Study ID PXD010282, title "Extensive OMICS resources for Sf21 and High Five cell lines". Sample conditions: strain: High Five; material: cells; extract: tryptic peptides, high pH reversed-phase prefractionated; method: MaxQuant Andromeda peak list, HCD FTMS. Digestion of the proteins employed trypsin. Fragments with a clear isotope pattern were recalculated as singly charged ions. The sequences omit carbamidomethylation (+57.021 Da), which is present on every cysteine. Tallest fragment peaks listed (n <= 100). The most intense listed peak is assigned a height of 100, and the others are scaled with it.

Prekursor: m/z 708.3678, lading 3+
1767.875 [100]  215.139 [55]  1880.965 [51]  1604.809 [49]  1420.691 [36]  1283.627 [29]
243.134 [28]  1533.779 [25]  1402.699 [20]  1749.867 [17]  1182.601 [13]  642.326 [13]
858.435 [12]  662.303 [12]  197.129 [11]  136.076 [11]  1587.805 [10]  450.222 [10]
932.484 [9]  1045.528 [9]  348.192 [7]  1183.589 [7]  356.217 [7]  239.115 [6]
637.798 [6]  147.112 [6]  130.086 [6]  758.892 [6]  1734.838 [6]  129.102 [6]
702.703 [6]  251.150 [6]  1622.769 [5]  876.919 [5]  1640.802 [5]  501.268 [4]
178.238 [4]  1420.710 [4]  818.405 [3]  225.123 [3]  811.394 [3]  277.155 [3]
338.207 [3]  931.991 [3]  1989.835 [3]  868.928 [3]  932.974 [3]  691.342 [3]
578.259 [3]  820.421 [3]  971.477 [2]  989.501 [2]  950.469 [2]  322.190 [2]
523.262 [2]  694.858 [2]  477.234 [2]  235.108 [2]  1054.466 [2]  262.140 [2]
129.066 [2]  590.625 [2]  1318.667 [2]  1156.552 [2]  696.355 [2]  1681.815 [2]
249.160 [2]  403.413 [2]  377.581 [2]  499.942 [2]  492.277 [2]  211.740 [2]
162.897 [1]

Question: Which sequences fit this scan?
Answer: EIIYALHTHNIRPDSTDK, probability 0.99

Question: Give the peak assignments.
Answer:
| m/z | ion |
|---|---|
| 1767.875 | y15 |
| 215.139 | a2 |
| 1880.965 | y16 |
| 1604.809 | y14 |
| 1420.691 | y12 |
| 1283.627 | y11 |
| 243.134 | b2 |
| 1533.779 | y13 |
| 1402.699 | y12-H2O |
| 1749.867 | y15-H2O |
| 1182.601 | y10 |
| 642.326 | y11²⁺ |
| 662.303 | y6 |
| 136.076 | imm(Y) |
| 1587.805 | y14-NH3 |
| 450.222 | y4 |
| 932.484 | y16-NH3²⁺ |
| 1045.528 | y9 |
| 348.192 | int(IYA) |
| 356.217 | b3 |
| 239.115 | int(HT) |
| 147.112 | y1 |
| 130.086 | y1-NH3 |
| 758.892 | y13-NH3²⁺ |
| 129.102 | y1-H2O |
| 702.703 | precursor-NH3³⁺ |
| 251.150 | int(LH) |
| 501.268 | b4-H2O |
| 818.405 | y7 |
| 225.123 | b2-H2O |
| 277.155 | int(IY) |
| 338.207 | b3-H2O |
| 931.991 | y16-H2O²⁺ |
| 322.190 | int(ALH) |
| 523.262 | y9²⁺ |
| 235.108 | int(YA) |
| 262.140 | y2 |
| 249.160 | int(IY-CO) |